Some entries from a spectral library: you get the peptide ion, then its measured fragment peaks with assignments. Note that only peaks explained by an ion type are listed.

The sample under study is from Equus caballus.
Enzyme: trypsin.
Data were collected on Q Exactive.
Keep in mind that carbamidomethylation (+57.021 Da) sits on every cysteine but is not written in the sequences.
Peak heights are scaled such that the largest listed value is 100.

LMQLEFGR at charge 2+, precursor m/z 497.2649
#1 101.072=65% <imm(Q)>
#2 102.055=15% <imm(E)>
#3 104.053=53% <imm(M)>
#4 112.087=10% <imm(R-NH3)>
#5 120.081=40% <imm(F)>
#6 158.093=19% <y1-NH3>
#7 175.119=37% <y1>
#8 205.097=6% <internal FG>
#9 214.155=15% <internal QL-CO>
#10 215.114=19% <y2-NH3>
#11 217.137=100% <a2>
#12 225.124=12% <internal LE-H2O>
#13 232.141=29% <y2>
#14 242.150=9% <internal QL>
#15 243.135=9% <internal LE>
#16 245.132=14% <b2>
#17 260.106=20% <internal MQ>
#18 353.182=4% <internal QLE-H2O>
#19 362.183=15% <y3-NH3>
#20 371.193=7% <internal QLE>
#21 373.191=15% <b3>
#22 379.209=60% <y3>
#23 490.241=14% <y4-H2O>
#24 508.252=51% <y4>
#25 621.336=81% <y5>
#26 731.385=51% <y6-H2O>
#27 732.369=39% <y6-NH3>
#28 749.395=78% <y6>
#29 880.434=22% <y7>
P(correct): 0.99